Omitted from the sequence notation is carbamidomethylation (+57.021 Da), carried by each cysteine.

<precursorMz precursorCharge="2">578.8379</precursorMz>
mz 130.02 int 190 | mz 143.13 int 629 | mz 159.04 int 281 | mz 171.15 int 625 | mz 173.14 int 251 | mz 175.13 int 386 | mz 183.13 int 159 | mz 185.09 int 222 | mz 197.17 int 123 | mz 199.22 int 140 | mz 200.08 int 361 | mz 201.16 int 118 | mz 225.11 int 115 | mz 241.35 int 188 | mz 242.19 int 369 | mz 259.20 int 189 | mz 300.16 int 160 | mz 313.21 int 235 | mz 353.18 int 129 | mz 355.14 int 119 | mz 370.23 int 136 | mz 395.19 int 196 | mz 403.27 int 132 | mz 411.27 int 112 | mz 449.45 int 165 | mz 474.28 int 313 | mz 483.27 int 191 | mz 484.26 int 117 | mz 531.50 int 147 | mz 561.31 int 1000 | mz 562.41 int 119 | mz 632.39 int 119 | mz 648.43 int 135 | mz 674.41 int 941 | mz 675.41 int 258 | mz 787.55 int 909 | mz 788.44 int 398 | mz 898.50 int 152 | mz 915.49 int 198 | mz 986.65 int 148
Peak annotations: 143.13 -> a2, 171.15 -> b2, 175.13 -> y1, 225.11 -> b3-NH3, 242.19 -> b3, 353.18 -> b4-NH3, 370.23 -> b4, 403.27 -> y3, 449.45 -> y8-H2O++, 474.28 -> y4, 483.27 -> b5, 561.31 -> y5, 562.41 -> y5 M+1, 674.41 -> y6, 675.41 -> y6 M+1, 787.55 -> y7, 788.44 -> y7 M+1, 898.50 -> y8-NH3, 915.49 -> y8, 986.65 -> y9
Potential peptides:
1) GLAQLLSAIDR 99%
Modified residues: none | Share of listed intensity explained: 67% | Bond coverage: 8 of 10 | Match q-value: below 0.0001 | Neutral mass: 1155.661 Da | Order taken from the database: G1-L2, I9-D10

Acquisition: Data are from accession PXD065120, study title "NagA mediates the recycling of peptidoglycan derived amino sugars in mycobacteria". The sample comes from Mycolicibacterium smegmatis. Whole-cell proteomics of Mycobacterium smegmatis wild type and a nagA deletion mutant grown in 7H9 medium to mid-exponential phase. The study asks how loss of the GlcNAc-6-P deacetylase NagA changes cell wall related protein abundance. Conditions of this sample: material: whole cells; medium: Middlebrook 7H9; time: mid-exponential phase (OD600 0.8); genotype: wild type. The proteins were cleaved with trypsin. Measurements were performed with Orbitrap Fusion as the instrument. Fragment tolerance: 0.5 m/z.